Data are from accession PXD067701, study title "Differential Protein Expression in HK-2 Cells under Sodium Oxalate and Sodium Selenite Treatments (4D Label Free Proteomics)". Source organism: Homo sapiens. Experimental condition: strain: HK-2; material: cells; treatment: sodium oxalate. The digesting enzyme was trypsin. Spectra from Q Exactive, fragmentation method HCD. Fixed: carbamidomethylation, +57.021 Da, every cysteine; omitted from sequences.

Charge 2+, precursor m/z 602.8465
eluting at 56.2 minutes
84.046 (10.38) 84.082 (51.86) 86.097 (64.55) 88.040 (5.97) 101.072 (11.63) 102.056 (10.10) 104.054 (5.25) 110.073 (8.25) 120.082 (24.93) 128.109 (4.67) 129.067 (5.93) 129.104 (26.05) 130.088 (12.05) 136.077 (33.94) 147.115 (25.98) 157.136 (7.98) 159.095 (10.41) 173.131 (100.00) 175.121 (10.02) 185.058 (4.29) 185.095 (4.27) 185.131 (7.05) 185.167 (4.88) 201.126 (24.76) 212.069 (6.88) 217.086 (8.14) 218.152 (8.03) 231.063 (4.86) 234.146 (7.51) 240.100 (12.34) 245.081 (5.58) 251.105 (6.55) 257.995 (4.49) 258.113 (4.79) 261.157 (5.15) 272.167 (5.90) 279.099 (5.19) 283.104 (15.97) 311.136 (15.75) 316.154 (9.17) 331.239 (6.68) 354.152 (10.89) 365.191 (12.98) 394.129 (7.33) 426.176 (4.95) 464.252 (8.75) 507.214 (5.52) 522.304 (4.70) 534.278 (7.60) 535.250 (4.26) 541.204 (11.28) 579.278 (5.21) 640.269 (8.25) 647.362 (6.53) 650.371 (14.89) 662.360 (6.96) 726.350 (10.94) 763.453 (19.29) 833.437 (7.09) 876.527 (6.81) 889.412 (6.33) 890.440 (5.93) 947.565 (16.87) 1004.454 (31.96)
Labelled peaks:
mz,ion
84.046,Imm-E-H2O
86.097,Imm-L/I
101.072,Imm-Q
102.056,a_1
136.077,Imm-Y
175.121,y_1
240.100,b_2-H2O
258.113,b_2
311.136,b_3-H2O
522.304,y_4
650.371,y_5
763.453,y_6
876.527,y_7
947.565,y_8
Best match: EQALIQYALR 0.99
Modified residues: none | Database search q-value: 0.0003 | Protein: Serine--tRNA ligase, cytoplasmic (SARS1, P49591) | Taxon: Homo sapiens | Observed mass: 1203.678 Da | Peptide ends: one end was not made by the enzyme